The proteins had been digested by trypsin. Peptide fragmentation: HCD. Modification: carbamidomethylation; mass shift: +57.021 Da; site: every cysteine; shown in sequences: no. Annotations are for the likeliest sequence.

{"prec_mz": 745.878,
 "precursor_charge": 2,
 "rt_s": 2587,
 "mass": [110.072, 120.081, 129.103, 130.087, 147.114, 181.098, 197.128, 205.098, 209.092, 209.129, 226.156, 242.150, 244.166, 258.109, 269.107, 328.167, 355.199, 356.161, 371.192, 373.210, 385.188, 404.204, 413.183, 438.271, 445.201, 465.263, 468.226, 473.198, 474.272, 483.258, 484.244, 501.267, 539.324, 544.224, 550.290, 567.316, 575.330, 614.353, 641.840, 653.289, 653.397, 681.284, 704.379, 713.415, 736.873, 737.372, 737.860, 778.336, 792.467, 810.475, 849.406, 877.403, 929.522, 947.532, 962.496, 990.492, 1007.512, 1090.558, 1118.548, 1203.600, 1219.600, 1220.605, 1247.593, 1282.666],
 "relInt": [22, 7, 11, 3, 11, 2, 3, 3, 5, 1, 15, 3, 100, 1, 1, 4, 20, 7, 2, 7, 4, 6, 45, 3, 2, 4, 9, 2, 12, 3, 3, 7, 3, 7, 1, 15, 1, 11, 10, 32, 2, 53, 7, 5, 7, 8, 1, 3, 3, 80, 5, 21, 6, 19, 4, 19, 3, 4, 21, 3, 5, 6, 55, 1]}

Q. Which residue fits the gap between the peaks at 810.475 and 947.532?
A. For a gap of 137.057, the match is histidine (H), with residue mass 137.059.

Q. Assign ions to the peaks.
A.
| m/z | ion |
|---|---|
| 147.114 | y1 |
| 244.166 | y2 |
| 373.210 | y3 |
| 501.267 | y4 |
| 614.353 | y5 |
| 713.415 | y6 |
| 810.475 | y7 |
| 947.532 | y8 |
| 474.272 | y8^2+ |
| 1282.666 | y11 |
| 641.840 | y11^2+ |
| 209.092 | b2 |
| 356.161 | b3 |
| 413.183 | b4 |
| 544.224 | b5 |
| 681.284 | b6 |
| 778.336 | b7 |
| 877.403 | b8 |
| 990.492 | b9 |
| 1118.548 | b10 |
| 1247.593 | b11 |
| 129.103 | y1-H2O |
| 130.087 | y1-NH3 |
| 226.156 | y2-H2O |
| 355.199 | y3-H2O |
| 483.258 | y4-H2O |
| 484.244 | y4-NH3 |
| 792.467 | y7-H2O |
| 929.522 | y8-H2O |
| 465.263 | y8-H2O^2+ |
| 181.098 | a2 |
| 328.167 | a3 |
| 385.188 | a4 |
| 653.289 | a6 |
| 849.406 | a8 |
| 962.496 | a9 |
| 1090.558 | a10 |
| 1219.600 | a11 |
| 736.873 | p-H2O^2+ |
| 737.372 | p-NH3^2+ |
| 197.128 | int(PV) |
| 205.098 | int(FG) |
| 242.150 | int(LQ) |
| 258.109 | int(QE) |
| 269.107 | int(MH) |
| 371.192 | int(LQE) |
| 438.271 | int(PVLQ) |
| 473.198 | int(FGMH) |
| 567.316 | int(PVLQE) |
| 110.072 | immonium H |
| 120.081 | immonium F |
| 1220.605 | a11 isotope |

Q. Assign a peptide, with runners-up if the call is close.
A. (pyro)-QPFGMHPVLQEPK - 99%

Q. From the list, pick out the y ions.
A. y1, y2, y3, y4, y5, y6, y7, y8 and y11.

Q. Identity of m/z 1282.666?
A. For m/z 1282.666, the assignment is y11: the last 11 residues (FGMHPVLQEPK), charge 1+.

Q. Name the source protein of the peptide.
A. POU domain, class 4, transcription factor 3 (POU4F3, Q15319), residues 8 to 20.

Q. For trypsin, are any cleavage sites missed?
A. No, none.